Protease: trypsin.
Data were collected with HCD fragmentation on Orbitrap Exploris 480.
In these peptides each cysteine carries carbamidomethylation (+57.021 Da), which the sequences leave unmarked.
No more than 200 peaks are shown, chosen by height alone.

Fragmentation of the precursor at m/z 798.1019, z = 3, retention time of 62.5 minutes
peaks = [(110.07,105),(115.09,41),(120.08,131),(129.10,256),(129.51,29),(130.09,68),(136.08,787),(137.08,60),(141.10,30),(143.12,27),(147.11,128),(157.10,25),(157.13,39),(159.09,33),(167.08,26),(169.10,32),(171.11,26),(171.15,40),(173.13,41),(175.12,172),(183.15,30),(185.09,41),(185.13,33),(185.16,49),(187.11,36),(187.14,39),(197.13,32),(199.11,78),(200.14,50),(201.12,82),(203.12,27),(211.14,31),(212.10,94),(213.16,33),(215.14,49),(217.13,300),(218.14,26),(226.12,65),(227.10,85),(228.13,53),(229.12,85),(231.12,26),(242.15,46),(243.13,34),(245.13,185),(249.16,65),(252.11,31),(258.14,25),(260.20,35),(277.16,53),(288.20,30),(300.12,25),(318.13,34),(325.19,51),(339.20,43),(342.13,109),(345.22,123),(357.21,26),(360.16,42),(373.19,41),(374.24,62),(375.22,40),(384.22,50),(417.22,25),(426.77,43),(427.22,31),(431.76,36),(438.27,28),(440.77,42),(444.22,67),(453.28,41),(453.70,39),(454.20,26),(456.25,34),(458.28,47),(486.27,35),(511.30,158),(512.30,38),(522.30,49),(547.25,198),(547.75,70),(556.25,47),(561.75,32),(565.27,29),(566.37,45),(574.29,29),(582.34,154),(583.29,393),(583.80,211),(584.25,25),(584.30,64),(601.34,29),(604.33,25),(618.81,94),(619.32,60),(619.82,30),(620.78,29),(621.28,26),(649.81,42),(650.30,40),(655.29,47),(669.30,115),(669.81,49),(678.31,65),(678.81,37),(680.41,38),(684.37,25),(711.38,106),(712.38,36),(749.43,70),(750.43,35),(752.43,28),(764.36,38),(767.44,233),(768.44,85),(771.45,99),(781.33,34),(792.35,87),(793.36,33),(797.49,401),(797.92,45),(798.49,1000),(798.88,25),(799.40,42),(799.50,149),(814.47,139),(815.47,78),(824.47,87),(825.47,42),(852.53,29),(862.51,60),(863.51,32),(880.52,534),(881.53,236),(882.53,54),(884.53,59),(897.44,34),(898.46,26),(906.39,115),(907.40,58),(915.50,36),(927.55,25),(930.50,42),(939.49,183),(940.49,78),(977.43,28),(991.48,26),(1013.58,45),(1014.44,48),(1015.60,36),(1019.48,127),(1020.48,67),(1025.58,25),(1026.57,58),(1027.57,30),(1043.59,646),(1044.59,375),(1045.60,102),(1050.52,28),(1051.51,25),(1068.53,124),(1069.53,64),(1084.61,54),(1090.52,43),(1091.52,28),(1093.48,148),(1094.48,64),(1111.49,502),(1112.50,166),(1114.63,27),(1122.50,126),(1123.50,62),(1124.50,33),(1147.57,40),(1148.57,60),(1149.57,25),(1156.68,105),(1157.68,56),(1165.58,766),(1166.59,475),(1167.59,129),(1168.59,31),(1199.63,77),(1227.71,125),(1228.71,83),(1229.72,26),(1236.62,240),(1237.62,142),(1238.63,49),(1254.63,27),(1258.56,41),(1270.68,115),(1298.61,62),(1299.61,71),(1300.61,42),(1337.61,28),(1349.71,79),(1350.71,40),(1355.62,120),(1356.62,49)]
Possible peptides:
  KPNIINSLYIAPEDLEAHNIK (confidence 99%)
Modified residues: none | Monoisotopic mass: 2391.2798 Da | Precursor error: +1.7 ppm | Matched intensity: 56% | Precursor neutral mass: 2391.284 Da
Fragment assignments: y1 = 147.11, y2 = 260.20, y3 = 374.24, y4 = 511.30, y5 = 582.34, y6 = 711.38, y7 = 824.47, y8 = 939.49, y9 = 1068.53, y10 = 1165.58, y10^2 = 583.29, y11 = 1236.62, y11^2 = 618.81, y12 = 1349.71, b4 = 453.28, b5 = 566.37, b6 = 680.41, b7 = 767.44, b7^2 = 384.22, b8 = 880.52, b8^2 = 440.77, b9 = 1043.59, b9^2 = 522.30, b10 = 1156.68, b11 = 1227.71, y1-H2O = 129.10, y1-NH3 = 130.09, y3-NH3 = 357.21, y9-H2O = 1050.52, y9-NH3 = 1051.51, y10-H2O = 1147.57, y10-NH3 = 1148.57, y10-H2O^2 = 574.29, b7-H2O = 749.43, b7-H2O^2 = 375.22, b8-H2O = 862.51, b8-H2O^2 = 431.76, b9-H2O = 1025.58, b9-NH3 = 1026.57, a8 = 852.53, internal AP-CO = 141.10, internal IA-CO = 157.13, internal AP = 169.10, internal SL-CO = 173.13, internal IA = 185.13, internal PE-CO = 199.11, internal NI-CO = 200.14, internal SL = 201.12, internal PN = 212.10, internal LE-CO = 215.14, internal PE = 227.10, internal NI = 228.13, internal DL = 229.12, internal LE = 243.13, internal LY-CO = 249.16, internal HN = 252.11, internal LY = 277.16, internal PNI = 325.19, internal PED = 342.13, internal PNII = 438.27, internal PEDLE = 584.25, internal PEDLEA = 655.29, immonium H = 110.07, immonium Y = 136.08, immonium Y 13C = 137.08, y4 13C = 512.30, y10^2 13C = 583.80, y10^2 13C2 = 584.30, y11^2 13C = 619.32, y11^2 13C2 = 619.82, y6 13C = 712.38, b7-H2O 13C = 750.43, b7 13C = 768.44, y7 13C = 825.47, b8-H2O 13C = 863.51, b8 13C = 881.53, b8 13C2 = 882.53, y8 13C = 940.49, b9-NH3 13C = 1027.57, b9 13C = 1044.59, b9 13C2 = 1045.60, y9 13C = 1069.53, y10-NH3 13C = 1149.57, b10 13C = 1157.68, y10 13C = 1166.59, y10 13C2 = 1167.59, y10 13C3 = 1168.59, b11 13C = 1228.71, b11 13C2 = 1229.72, y11 13C = 1237.62, y11 13C2 = 1238.63, y12 13C = 1350.71